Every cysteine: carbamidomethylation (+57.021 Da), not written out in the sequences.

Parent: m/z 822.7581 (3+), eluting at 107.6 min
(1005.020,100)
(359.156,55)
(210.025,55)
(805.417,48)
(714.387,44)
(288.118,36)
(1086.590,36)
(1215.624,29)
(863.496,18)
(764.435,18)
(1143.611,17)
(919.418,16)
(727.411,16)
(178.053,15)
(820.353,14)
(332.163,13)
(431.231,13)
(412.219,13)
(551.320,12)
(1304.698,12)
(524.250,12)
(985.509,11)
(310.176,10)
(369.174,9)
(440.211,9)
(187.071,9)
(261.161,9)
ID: TADAVPGGSKDYDVNLVNVGAIYK (90%)
PTMs: none
Formula: C109H172N28O37
Precursor error: +3.5 ppm
Bonds covered: 7 of 23
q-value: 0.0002
Peak labels: 1005.020 [y19++] | 359.156 [b4+] | 288.118 [b3+] | 863.496 [y8+] | 764.435 [y7+] | 551.320 [y5+] | 310.176 [y2+] | 440.211 [b5-H2O+] | 187.071 [int AD]

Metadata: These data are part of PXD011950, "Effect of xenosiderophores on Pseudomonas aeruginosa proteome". Sample species: Pseudomonas aeruginosa PAO1. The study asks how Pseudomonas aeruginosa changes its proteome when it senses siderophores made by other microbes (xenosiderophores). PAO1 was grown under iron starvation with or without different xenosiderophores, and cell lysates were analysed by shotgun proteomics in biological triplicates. Enzyme: trypsin. Instrument used: Q Exactive.